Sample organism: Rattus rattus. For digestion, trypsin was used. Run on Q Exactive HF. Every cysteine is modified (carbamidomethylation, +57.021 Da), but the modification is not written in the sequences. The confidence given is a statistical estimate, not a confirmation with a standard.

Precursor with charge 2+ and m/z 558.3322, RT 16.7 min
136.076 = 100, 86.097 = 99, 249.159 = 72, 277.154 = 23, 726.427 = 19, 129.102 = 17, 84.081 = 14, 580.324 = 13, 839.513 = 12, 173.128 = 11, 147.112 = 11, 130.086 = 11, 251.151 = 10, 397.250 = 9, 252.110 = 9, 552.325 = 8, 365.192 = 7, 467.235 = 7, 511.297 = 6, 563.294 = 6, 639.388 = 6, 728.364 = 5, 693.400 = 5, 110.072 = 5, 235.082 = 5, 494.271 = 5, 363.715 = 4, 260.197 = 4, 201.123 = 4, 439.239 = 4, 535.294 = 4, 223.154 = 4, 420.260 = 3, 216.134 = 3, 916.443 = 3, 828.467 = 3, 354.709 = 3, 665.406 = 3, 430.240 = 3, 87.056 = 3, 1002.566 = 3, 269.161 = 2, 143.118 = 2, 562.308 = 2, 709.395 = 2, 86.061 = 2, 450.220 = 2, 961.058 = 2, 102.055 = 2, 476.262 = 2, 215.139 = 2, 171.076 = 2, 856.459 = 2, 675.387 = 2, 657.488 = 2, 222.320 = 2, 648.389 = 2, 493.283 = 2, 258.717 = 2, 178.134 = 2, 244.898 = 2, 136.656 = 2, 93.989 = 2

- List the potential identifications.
  1) LYLSKNHLK (confidence 99%)

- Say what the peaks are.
  84.08 imm(K-17); 86.10 imm(L/I); 87.06 imm(N); 110.07 imm(H); 129.10 y1-18; 130.09 y1-17; 136.08 imm(Y); 147.11 y1; 173.13 int. LS-28; 201.12 int. LS; 216.13 int. SK; 223.15 int. HL-28; 249.16 a2; 251.15 int. HL; 252.11 int. NH; 260.20 y2; 277.15 b2; 354.71 y6-18^2+; 363.72 y6^2+; 365.19 int. NHL; 397.25 y3; 420.26 y7^2+; 467.24 int. SKNH; 493.28 y8-17^2+; 494.27 y4-17; 511.30 y4; 639.39 y5; 709.40 y6-17; 726.43 y6; 828.47 a7; 839.51 y7; 856.46 b7; 1002.57 y8

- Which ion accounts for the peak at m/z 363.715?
  At m/z 363.715 the ion is y6^2+, which denotes the last 6 residues (SKNHLK), charge 2+.

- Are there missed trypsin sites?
  Missed after K5; count 1.

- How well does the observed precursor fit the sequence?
  Theoretical m/z 558.3322; mass error 0.0 ppm.